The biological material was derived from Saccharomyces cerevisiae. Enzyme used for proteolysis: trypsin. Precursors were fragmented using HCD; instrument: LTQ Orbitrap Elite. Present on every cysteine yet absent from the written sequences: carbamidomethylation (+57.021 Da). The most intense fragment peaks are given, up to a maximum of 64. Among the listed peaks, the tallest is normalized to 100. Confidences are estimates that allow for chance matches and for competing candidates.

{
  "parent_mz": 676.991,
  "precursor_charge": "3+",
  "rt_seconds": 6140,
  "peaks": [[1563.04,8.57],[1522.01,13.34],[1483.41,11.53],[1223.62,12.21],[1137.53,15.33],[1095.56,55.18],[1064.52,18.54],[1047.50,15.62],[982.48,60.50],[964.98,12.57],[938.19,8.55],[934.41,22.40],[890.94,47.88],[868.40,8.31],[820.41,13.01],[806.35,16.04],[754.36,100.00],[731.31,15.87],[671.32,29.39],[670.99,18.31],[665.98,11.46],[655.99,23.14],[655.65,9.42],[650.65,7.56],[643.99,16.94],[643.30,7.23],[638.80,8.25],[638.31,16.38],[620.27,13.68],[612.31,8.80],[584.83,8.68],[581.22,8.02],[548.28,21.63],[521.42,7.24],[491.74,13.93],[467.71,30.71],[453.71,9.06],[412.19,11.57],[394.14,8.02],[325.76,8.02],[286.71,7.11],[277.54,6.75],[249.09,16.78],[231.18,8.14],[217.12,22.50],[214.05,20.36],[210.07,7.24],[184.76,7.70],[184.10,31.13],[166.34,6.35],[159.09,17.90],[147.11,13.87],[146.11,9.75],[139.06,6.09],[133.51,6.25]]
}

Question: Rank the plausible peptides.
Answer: TM[+15.9949]NKEWQLK[+100.0160]SDEYLK (confidence 99%)

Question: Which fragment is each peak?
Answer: 147.11 is y1+, 754.36 is y6+, 982.48 is y7+, 491.74 is y7++, 1095.56 is y8+, 548.28 is y8++, 1223.62 is y9+, 612.31 is y9++, 890.94 is y13++, 249.09 is b2+, 620.27 is b5+, 806.35 is b6+, 934.41 is b7+, 467.71 is b7++, 1047.50 is b8+, 638.31 is b9++, 670.99 is precursor-H2O+++, 671.32 is precursor-NH3+++, 159.09 is immonium W

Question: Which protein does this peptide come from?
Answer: Cytochrome c oxidase subunit 5A, mitochondrial (COX5A, P00424), residues 123 to 137.

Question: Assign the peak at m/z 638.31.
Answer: For m/z 638.31, the assignment is b9++: the first 9 residues (TMNKEWQLK), charge 2+.

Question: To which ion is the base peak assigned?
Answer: The signal at m/z 754.36 is annotated y6+: the last 6 residues (SDEYLK), charge 1+.

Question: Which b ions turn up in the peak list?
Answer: b2, b5, b6, b7, b8 and b9.